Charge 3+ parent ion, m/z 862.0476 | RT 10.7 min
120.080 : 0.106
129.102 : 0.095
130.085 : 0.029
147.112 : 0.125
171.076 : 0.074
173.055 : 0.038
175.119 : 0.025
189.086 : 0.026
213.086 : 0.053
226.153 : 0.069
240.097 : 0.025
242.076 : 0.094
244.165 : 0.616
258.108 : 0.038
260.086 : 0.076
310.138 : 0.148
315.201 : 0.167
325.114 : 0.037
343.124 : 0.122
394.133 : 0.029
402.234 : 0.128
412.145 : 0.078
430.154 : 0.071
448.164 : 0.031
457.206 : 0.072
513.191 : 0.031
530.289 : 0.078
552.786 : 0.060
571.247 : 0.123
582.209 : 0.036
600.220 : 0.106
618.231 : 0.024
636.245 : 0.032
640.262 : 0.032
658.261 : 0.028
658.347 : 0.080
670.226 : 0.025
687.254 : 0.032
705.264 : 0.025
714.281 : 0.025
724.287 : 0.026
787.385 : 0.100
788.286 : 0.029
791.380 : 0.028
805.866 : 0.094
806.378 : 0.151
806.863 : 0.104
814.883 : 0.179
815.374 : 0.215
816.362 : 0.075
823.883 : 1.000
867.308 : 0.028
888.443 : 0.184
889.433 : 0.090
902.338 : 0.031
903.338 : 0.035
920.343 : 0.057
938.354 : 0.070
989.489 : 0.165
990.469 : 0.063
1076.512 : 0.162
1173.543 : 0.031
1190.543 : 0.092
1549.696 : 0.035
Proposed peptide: DGSTSTSSTNPPDFNSTTEQQSAPK 99%
Elemental formula: C104H162N30O47
Share of listed intensity explained: 79%
Bonds covered: 17 of 24
Organism: Dictyostelium discoideum
Neutral mass: 2583.121 Da
Order not shown by the fragments: D1-G2, T4-S5, T6-S7, S8-N10, P12-F14
Assignments:
imm. F: 120.080
y1-H2O: 129.102
y1-NH3: 130.085
y1: 147.112
int ST-H2O: 171.076
b2: 173.055
int ST: 189.086
int PD: 213.086
y2-H2O: 226.153
int EQ-H2O: 240.097
b3-H2O: 242.076
y2: 244.165
int EQ: 258.108
b3: 260.086
int PPD: 310.138
y3: 315.201
b4-H2O: 343.124
y4: 402.234
b5-H2O: 430.154
b5: 448.164
int PPDF: 457.206
y5: 530.289
int PPDFN: 571.247
b7-H2O: 618.231
b7: 636.245
y6: 658.347
b8-H2O: 705.264
y7: 787.385
y15-H2O++: 814.883
y15-NH3++: 815.374
y15++: 823.883
y8: 888.443
b10-H2O: 920.343
b10: 938.354
y9: 989.489
y10: 1076.512
y11-NH3: 1173.543
y11: 1190.543
y14: 1549.696

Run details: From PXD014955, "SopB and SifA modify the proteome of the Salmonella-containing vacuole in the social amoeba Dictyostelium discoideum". The study's record names Dictyostelium discoideum and Salmonella enterica subsp. enterica serovar Typhimurium str. 14028S. Sample details: fraction: gel slice 2. Cleaved with trypsin. The measurements used Q Exactive as the mass spectrometer and HCD for fragmentation.